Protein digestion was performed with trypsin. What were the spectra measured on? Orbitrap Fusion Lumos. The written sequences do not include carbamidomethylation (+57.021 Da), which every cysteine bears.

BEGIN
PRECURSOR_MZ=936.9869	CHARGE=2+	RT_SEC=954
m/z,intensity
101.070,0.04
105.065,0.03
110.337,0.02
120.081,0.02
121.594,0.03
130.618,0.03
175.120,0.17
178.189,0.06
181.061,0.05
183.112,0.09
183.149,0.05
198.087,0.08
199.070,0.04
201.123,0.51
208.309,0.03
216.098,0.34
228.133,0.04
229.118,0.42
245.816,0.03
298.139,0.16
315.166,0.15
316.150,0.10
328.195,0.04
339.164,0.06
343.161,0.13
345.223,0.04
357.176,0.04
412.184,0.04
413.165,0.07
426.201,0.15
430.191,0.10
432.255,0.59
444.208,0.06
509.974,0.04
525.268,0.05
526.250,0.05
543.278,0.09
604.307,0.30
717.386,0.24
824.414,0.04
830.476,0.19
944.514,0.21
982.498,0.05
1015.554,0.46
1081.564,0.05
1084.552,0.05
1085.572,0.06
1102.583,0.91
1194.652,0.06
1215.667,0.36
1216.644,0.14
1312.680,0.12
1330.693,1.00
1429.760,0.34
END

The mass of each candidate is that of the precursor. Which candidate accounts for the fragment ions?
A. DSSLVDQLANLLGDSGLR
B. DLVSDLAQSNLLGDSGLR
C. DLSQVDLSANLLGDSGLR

C, namely DLSQVDLSANLLGDSGLR. In terms of matched b and y ions, the counts are 8 for A, 8 for B and 16 for C.

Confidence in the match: 99%
Ion assignments: 101.07 immonium Q; 175.12 y1; 198.09 int. SQ-H2O; 201.12 a2; 216.10 int. SQ; 228.13 int. QV; 229.12 b2; 298.14 b3-H2O; 315.17 int. SQV; 316.15 b3; 328.20 y3-NH3; 343.16 int. QVD; 345.22 y3; 426.20 b4-H2O; 430.19 int. SQVD; 432.26 y4; 444.21 b4; 525.27 b5-H2O; 526.25 b5-NH3; 543.28 b5; 604.31 y6; 717.39 y7; 830.48 y8; 944.51 y9; 1015.55 y10; 1102.58 y11; 1215.67 y12; 1312.68 y13-H2O; 1330.69 y13; 1429.76 y14